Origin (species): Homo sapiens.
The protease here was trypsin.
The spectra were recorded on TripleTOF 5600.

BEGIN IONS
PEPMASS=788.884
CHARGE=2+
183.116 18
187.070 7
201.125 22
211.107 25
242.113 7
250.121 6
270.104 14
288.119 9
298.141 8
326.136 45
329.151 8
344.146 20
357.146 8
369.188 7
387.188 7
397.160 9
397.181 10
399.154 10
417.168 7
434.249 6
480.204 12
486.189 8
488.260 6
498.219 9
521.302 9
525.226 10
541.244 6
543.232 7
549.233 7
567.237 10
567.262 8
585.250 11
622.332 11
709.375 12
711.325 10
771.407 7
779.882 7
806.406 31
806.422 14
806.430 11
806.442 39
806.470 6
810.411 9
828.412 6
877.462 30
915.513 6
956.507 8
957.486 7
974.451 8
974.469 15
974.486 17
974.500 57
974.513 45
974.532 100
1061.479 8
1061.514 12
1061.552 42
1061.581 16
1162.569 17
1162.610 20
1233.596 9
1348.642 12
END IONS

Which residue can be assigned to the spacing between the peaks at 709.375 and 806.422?
Observed difference: 97.047. Matching residue: proline (P). Residue mass: 97.053.

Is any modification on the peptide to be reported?
None to report.

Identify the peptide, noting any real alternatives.
EVDATSPAPSTSSTVK
Estimated probability: 99%
Competing matches: none close

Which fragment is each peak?
mz,ion
201.125,a2
211.107,b2-H2O
288.119,DAT internal
326.136,b3-H2O
344.146,b3
387.188,VDAT internal
498.219,b5-H2O
521.302,y5
585.250,b6-H2O
622.332,y6
709.375,y7
779.882,prec-H2O^2
806.422,y8
877.462,y9
956.507,y10-H2O
957.486,y10-NH3
974.513,y10
1061.552,y11
1162.610,y12
1348.642,y14